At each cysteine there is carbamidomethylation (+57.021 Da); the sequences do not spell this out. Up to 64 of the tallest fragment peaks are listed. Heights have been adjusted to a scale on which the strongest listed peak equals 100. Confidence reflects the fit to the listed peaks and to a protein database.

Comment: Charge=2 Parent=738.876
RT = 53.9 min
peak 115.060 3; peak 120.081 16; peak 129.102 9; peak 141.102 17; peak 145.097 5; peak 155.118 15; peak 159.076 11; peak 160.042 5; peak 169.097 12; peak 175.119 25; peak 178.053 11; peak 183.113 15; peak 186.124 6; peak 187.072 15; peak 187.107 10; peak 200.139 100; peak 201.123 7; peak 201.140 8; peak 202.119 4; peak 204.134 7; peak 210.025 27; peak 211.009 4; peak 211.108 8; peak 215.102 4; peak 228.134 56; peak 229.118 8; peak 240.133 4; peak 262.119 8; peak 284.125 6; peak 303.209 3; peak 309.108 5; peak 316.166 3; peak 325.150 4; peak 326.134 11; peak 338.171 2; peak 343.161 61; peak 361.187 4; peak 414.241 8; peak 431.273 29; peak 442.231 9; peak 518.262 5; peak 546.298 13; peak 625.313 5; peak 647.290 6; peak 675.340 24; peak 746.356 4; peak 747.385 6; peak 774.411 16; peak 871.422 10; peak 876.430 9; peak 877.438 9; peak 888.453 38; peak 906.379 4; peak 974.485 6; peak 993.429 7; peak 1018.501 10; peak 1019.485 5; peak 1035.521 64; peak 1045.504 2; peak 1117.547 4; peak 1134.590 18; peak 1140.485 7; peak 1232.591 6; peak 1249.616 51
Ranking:
1) NIDVFNVEDQKR [confident, 99%]
Mods: none | Molecular formula: C63H101N19O22 | Calculated mass: 1475.7369 Da | Protein: Golgi membrane protein 1 (GOLM1, Q8NBJ4) | Residues: 374-385 | Measured neutral mass: 1475.737 Da | Order not shown by the fragments: N1-I2, Q10-K11
Assigned peaks: 120.081 -> F immonium; 175.119 -> y1; 187.107 -> int(DV-CO); 200.139 -> a2; 201.123 -> int(ID-CO); 211.108 -> b2-NH3; 215.102 -> int(DV); 228.134 -> b2; 229.118 -> int(ID); 262.119 -> int(FN); 325.150 -> b3-H2O; 326.134 -> b3-NH3; 343.161 -> b3; 361.187 -> int(VFN); 414.241 -> y3-NH3; 431.273 -> y3; 442.231 -> b4; 518.262 -> y8²⁺; 546.298 -> y4; 625.313 -> y10²⁺; 675.340 -> y5; 774.411 -> y6; 871.422 -> y7-NH3; 888.453 -> y7; 1018.501 -> y8-NH3; 1035.521 -> y8; 1134.590 -> y9; 1232.591 -> y10-NH3; 1249.616 -> y10

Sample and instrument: Species of origin: Homo sapiens. Eccrine sweat from healthy adult volunteers, collected by a standardized pilocarpine iontophoresis method, was profiled by shotgun proteomics to build a deep reference sweat proteome. Individual samples were run in three series, each with a pooled sample analysed in narrow m/z ranges to build a library for match-between-runs. Inter-individual variability was related to sweat secretion parameters. Sample details: run type: pooled QC. The digestion used trypsin. Instrument: Q Exactive Plus (fragmentation by HCD).